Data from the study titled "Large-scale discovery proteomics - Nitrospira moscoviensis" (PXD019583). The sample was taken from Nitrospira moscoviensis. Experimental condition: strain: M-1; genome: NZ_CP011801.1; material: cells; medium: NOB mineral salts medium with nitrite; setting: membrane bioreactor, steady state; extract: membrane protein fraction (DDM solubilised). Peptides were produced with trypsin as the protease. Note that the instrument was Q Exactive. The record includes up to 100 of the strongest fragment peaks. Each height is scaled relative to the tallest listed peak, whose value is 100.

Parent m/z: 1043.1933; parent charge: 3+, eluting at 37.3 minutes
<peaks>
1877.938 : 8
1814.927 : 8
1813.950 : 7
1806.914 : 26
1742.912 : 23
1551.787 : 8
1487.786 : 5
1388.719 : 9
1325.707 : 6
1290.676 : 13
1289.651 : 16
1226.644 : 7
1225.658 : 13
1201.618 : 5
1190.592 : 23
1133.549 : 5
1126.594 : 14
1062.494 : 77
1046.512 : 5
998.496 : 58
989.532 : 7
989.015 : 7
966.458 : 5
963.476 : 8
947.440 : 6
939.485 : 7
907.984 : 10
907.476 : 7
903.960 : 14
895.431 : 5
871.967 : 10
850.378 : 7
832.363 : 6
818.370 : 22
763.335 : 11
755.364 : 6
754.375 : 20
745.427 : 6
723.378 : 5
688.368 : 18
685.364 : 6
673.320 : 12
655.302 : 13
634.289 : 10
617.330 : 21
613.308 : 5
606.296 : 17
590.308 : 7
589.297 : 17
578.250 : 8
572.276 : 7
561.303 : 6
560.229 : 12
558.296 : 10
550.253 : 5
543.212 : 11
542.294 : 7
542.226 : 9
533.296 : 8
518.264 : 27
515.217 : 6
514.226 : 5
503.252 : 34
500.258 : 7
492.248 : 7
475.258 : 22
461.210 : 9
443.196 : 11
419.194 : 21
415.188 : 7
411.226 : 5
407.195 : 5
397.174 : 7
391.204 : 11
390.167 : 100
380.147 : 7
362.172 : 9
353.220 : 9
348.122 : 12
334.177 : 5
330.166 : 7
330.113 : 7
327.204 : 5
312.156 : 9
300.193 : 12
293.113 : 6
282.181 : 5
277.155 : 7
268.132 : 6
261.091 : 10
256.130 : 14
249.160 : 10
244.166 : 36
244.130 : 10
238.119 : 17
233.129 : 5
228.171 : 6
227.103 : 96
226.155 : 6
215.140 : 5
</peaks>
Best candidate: STPEYIMESIVAPSAYVVKPFPDNTM[Oxidation]PK (strong)
Mods: oxidation on M26 | Theoretical neutral mass: 3126.5294 Da | Mass error: +9.2 ppm | Share of listed intensity explained: 65% | Bond coverage: 15 of 27 | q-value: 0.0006 | From protein: Putative dihem cytochrome c (NITMOv2_3642, A0A0K2GGR8) | Organism: Nitrospira moscoviensis
Ion assignments: 390.167 int(PEY), 1062.494 y9, 998.496 y9-CH4SO, 244.166 y2, 503.252 int(PEYI), 518.264 int(PSAYV), 1806.914 y16, 1190.592 y10, 1742.912 y16-CH4SO, 818.370 y7, 419.194 int(PSAY), 617.330 int(PSAYVV), 754.375 y7-CH4SO, 606.296 y5, 238.119 y4-NH3^2, 1289.651 y11, 1126.594 y10-CH4SO, 256.130 int(APS), 903.960 y16^2, 1225.658 y11-CH4SO, 673.320 b6-H2O, 300.193 int(SIV), 348.122 int(MES), 560.229 b5-H2O, 763.335 int(PEYIME), 391.204 y3, 871.967 y16-CH4SO^2, 907.984 y17-CH4SO^2 M+1, 634.289 int(PEYIM), 461.210 int(IMES), 312.156 int(ESI-H2O), 1388.719 y12, 578.250 b5, 1877.938 y17, 1551.787 y13, 989.015 y18^2, 907.476 y17-CH4SO^2, 330.113 int(MES-H2O), 939.485 y17^2, 330.166 int(ESI), 1813.950 y17-CH4SO, 542.294 y5-CH4SO, 415.188 b4, 397.174 b4-H2O, 492.248 y4, 947.440 y8-H2O, 226.155 y2-H2O, 268.132 b3-H2O, 334.177 int(AYV), 282.181 int(SIV-H2O), 895.431 y16-NH3^2, 1487.786 y13-CH4SO, 327.204 y3-CH4SO, 550.253 a5